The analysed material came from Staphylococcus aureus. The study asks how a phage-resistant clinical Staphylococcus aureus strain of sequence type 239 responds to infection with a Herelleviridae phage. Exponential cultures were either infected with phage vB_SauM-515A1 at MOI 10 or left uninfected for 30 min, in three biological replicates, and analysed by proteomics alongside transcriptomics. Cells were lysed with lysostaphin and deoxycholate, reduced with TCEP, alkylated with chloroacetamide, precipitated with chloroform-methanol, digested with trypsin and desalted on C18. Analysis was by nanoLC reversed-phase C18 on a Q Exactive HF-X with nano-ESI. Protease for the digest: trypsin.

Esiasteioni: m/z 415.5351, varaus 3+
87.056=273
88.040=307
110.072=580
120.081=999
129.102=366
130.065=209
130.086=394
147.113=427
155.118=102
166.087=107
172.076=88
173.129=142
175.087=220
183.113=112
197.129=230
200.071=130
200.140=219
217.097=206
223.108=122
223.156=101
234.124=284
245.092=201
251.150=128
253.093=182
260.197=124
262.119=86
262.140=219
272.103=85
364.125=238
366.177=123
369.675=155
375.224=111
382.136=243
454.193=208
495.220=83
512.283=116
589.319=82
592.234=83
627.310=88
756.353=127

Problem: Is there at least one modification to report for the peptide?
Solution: None.

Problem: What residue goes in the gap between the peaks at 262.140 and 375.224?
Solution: The gap amounts to 113.084; the matching residue is leucine or isoleucine (L/I) at residue mass 113.084.

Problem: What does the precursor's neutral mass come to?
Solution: First m/z − 1.00728, then × 3: 1243.583 Da.

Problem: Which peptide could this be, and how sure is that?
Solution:
1. NFNIEDHIDK (0.99)

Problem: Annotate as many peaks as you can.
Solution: 147.113 (y1); 262.140 (y2); 375.224 (y3); 512.283 (y4); 627.310 (y5); 756.353 (y6); 262.119 (b2); 129.102 (y1-H2O); 130.086 (y1-NH3); 369.675 (y6-H2O²⁺); 245.092 (b2-NH3); 87.056 (a1); 234.124 (a2); 223.156 (HI-CO internal); 251.150 (HI internal); 253.093 (DH internal); 364.125 (EDH-H2O internal); 366.177 (DHI internal); 382.136 (EDH internal); 495.220 (IEDH internal); 88.040 (imm D); 110.072 (imm H); 120.081 (imm F)

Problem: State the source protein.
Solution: 3-oxoacyl-[acyl-carrier-protein] synthase 2 (fabF, Q5TKS0), residues 50 to 59 (shared; other genes: 3).

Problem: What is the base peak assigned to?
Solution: Identity of m/z 120.081: imm F - the immonium ion of phenylalanine.

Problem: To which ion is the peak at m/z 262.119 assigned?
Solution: The signal at m/z 262.119 corresponds to b2, namely the first 2 residues (NF), charge 1+.

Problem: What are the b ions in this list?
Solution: b2.